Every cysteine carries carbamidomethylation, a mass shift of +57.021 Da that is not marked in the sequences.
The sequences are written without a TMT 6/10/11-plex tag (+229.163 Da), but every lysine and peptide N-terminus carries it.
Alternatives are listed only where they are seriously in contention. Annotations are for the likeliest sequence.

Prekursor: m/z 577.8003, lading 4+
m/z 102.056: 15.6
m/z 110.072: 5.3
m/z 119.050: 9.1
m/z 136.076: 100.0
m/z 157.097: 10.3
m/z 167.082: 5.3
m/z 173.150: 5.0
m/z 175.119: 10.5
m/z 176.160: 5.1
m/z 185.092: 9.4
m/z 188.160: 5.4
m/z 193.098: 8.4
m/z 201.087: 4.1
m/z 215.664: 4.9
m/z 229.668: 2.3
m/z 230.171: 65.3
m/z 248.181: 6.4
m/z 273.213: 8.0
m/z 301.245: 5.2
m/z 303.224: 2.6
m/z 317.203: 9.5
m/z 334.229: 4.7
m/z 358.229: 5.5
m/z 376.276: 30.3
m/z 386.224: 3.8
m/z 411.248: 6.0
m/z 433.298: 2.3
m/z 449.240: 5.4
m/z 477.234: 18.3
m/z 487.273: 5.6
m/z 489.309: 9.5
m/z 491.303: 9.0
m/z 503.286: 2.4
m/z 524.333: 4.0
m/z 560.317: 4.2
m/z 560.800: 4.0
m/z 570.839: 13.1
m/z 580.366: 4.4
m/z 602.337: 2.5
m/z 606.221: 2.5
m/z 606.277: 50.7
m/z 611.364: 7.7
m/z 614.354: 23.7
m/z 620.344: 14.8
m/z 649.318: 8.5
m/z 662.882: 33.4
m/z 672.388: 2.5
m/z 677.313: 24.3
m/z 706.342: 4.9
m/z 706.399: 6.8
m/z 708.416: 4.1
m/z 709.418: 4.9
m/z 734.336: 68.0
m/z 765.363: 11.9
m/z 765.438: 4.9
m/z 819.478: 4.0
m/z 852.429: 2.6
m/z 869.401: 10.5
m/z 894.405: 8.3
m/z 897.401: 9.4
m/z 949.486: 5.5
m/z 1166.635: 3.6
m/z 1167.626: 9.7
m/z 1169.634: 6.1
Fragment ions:
376.276	y(1)
491.303	y(2)
620.344	y(3)
489.309	y(4)++
570.839	y(5)++
614.354	y(6)++
662.882	y(7)++
706.399	y(8)++
317.203	b(1)
477.234	b(2)
606.277	b(3)
677.313	b(4)
734.336	b(5)
897.401	b(6)
602.337	y(3)-H2O
449.240	a(2)
649.318	a(4)
706.342	a(5)
869.401	a(6)
157.097	int SP-CO
167.082	int SP-H2O
185.092	int SP
201.087	int EA
949.486	int PSYKED
102.056	immonium E
136.076	immonium Y
230.171	whole tag
Peptide matches:
1. SCEAGYSPSYKEDK | 99%
Modified residues: only the fixed ones; Theoretical neutral mass: 2307.1661 Da; Intensity explained: 74%; Protein match: Cathepsin B (Ctsb, P10605); Protein positions: 210-223; Precursor neutral mass: 2307.172 Da
Probably mixed in: QEYDEAGPSIVHR (3+, m/z 577.30): y(1) 175.119, y(3) 411.248, b(2) 487.273, y(4) 524.333, y(5) 611.364, y(6) 708.416, b(4) 765.363, y(7) 765.438, b(5) 894.405

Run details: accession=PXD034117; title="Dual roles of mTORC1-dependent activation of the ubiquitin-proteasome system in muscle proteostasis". The specimen is from Mus musculus. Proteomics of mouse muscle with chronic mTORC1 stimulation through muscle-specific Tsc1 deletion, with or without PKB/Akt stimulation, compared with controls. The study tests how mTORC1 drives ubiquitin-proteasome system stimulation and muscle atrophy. Gastrocnemius or tibialis anterior lysed in SDC, trypsin digested, TMT 10-plex labeled, high-pH fractionated into 12 fractions; nanoLC (EASY-nLC 1000, C18, 90 min gradient) on Q Exactive HF, HCD. Proteins were subjected to digestion with trypsin. Data were collected on Q Exactive HF.